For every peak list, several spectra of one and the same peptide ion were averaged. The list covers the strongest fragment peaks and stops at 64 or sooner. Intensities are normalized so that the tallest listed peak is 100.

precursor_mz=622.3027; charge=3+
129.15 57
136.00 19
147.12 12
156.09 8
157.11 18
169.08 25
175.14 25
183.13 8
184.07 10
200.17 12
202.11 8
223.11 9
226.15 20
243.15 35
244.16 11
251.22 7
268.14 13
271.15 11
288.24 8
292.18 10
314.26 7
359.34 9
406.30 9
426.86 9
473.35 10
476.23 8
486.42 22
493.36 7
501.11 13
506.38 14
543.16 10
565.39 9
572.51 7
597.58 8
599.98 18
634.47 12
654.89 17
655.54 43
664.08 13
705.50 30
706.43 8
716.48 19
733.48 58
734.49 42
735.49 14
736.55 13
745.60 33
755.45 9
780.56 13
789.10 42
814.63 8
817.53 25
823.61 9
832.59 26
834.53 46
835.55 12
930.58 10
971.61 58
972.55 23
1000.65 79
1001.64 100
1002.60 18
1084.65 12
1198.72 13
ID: GGSSSYQNIHEAQFALR (confidence 0.99)
Modified residues: none | Chemical formula: C80H121N25O27 | Monoisotopic mass: 1863.8864 Da | Order taken from the database: G1-S3
Fragment ions: 971.61 -> y8 | 834.53 -> y7 | 789.10 -> y13^2 | 745.60 -> y12^2 | 705.50 -> y6 | 832.59 -> y14^2 | 817.53 -> y7-17 | 175.14 -> y1 | 972.55 -> y8 isotope | 486.42 -> y8^2 | 136.00 -> immonium Y | 157.11 -> y1-18 | 599.98 -> y10^2 | 506.38 -> y4 | 1198.72 -> y10 | 664.08 -> y11^2 | 634.47 -> y5 | 1084.65 -> y9 | 835.55 -> y7 isotope | 271.15 -> b4-18 or y2-17 | 184.07 -> b3-18 | 543.16 -> y9^2 | 823.61 -> y14-18^2 | 359.34 -> y3 | 706.43 -> y6 isotope | 288.24 -> y2 | 202.11 -> b3 | 597.58 -> y16-18^3

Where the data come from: Origin (species): Zea mays. Dissociation method: HCD. Fragment masses are of low resolution, good to about 0.5 m/z.